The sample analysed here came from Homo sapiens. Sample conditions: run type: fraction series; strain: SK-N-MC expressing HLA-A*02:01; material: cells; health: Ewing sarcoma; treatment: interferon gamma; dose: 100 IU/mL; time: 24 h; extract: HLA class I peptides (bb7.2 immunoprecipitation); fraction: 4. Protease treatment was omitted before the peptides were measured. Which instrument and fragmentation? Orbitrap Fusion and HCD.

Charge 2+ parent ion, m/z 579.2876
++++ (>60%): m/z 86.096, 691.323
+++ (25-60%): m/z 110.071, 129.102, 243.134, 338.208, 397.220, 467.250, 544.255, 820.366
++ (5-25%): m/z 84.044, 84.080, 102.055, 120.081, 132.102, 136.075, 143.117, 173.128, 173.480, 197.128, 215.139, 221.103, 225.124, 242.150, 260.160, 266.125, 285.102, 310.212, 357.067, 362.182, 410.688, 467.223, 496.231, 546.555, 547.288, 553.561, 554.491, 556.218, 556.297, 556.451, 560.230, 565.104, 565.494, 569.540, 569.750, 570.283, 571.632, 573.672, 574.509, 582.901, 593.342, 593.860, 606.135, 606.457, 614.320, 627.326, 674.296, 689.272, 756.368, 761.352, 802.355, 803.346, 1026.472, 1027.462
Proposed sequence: [-17.0265]-QLLEFM[+15.9949]HQL - very high
Calculated mass: 1156.5587 Da
Precursor error: +1.7 ppm
Cleavages seen: 7 of 8
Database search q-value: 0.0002
Neutral mass: 1156.561 Da
Residues the ladder does not order: Q1-L2
Identified fragments: y_1+ +L = 132.10 | y_2+ +Q = 260.16 | y_3+ +H = 397.22 | y_4+ +M[+15.9949] = 544.26 | y_5+ +F = 691.32 | y_6+ +E = 820.37 | y_6++ = 410.69 | b_2+ +[-17.0265]-QL = 225.12 | b_3+ +L = 338.21 | b_4+ +E = 467.25 | b_5+ +F = 614.32 | b_6+ +M[+15.9949] = 761.35 | b_8+ +HQ = 1026.47 | y_2-H2O+ = 242.15 | y_2-NH3+ = 243.13 | y_5-CH4SO+ = 627.33 | y_5-NH3+ = 674.30 | y_6-CH4SO+ = 756.37 | y_6-H2O+ = 802.36 | y_6-NH3+ = 803.35 | a_1+ = 84.04 | a_2+ = 197.13 | a_3+ = 310.21 | prec-CH4SO++ = 547.29 | prec-H2O++ = 570.28 | HQ internal = 266.13 | M[+15.9949]H internal = 285.10 | FM[+15.9949]HQ internal = 560.23 | imm L/I = 86.10 | imm E = 102.06 | imm H = 110.07 | imm F = 120.08